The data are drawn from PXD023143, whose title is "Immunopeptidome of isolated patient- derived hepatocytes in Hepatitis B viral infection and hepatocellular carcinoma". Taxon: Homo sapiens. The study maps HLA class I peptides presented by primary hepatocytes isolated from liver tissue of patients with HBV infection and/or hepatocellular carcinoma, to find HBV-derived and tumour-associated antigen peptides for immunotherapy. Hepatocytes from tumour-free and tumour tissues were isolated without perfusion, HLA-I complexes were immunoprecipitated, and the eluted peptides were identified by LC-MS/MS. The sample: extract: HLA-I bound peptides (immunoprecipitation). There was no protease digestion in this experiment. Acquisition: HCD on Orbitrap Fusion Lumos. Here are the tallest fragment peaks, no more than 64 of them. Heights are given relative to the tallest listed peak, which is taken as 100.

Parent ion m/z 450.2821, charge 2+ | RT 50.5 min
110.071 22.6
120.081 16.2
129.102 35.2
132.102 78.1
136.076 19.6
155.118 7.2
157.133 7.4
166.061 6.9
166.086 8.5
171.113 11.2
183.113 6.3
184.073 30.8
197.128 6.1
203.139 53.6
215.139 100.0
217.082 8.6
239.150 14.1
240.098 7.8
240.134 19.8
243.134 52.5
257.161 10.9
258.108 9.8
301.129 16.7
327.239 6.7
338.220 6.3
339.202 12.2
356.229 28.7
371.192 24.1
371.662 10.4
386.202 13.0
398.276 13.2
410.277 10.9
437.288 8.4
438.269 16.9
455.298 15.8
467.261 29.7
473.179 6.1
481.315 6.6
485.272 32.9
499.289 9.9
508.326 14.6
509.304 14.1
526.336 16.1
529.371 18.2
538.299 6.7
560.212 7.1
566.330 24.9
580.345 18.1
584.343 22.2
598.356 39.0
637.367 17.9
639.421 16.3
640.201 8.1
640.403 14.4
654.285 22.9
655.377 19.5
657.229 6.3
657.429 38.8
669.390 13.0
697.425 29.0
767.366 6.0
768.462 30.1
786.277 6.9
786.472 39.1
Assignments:
y1 +L 132.102
y2 +A 203.139
y5 +KVV 529.371
y6 +Q 657.429
y7 +E 786.472
b2 +IE 243.134
b3 +Q 371.192
b4 +K 499.289
b5 +V 598.356
b6 +V 697.425
b7 +A 768.462
y6-NH3 640.403
b5-H2O 580.345
a2 215.139
int. VA 171.113
int. EQ-H2O 240.098
int. QK 257.161
int. EQ 258.108
int. KVV 327.239
int. QKV 356.229
int. EQK 386.202
int. KVVA 398.276
int. QKVV 455.298
int. EQKV 485.272
Sequence: IEQKVVAL
Assignment confidence: very high, 99%
Modifications: none
Elemental formula: C41H74N10O12
Calculated mass: 898.5488 Da
Mass error: +1.0 ppm
Explained intensity: 56%
Backbone bonds with an ion: 7 of 7
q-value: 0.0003
Order not shown by the fragments: none